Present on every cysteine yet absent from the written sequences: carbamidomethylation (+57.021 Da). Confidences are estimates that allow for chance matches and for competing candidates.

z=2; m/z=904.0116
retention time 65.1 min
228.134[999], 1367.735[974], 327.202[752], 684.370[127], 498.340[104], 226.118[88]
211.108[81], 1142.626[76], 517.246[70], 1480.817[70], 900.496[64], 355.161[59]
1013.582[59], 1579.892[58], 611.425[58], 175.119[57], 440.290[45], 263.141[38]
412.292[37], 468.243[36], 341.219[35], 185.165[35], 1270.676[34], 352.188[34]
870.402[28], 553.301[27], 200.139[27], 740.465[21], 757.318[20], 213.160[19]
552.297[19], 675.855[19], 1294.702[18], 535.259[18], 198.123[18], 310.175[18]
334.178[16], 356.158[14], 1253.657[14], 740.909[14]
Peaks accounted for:
- y1, 175.12
- internal VI-CO, 185.17
- internal PQ-CO, 198.12
- a2, 200.14
- b2-NH3, 211.11
- internal VI, 213.16
- internal PQ, 226.12
- b2, 228.13
- b3-NH3, 310.18
- b3, 327.20
- internal QVI, 341.22
- internal PQE, 355.16
- a4, 412.29
- b4, 440.29
- internal IPQE, 468.24
- y4, 498.34
- y5, 611.43
- y11-NH3++, 675.86
- y11++, 684.37
- y6, 740.47
- y12++, 740.91
- internal PQELCE, 757.32
- y7, 900.50
- y8, 1013.58
- y9, 1142.63
- y10-NH3, 1253.66
- y10, 1270.68
- y11, 1367.74
- y12, 1480.82
- y13, 1579.89
First choice: VQVIPQELCELPLLR
ID confidence: near certain, 99%
Modified residues: only the fixed ones
Calculated monoisotopic mass: 1806.0073 Da
Error: +0.7 ppm
Share of listed intensity explained: 93%
Taxon: Myxococcus xanthus
Observed mass: 1806.009 Da
Residues the ladder does not order: V1-Q2, P12-L14

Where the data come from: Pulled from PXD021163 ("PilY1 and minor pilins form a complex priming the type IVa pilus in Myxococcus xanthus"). Organism of origin: Myxococcus xanthus DK 1622. Conditions of this sample: strain: DK1622 derivative. The proteins were cleaved with trypsin. The mass spectrometer was Q Exactive.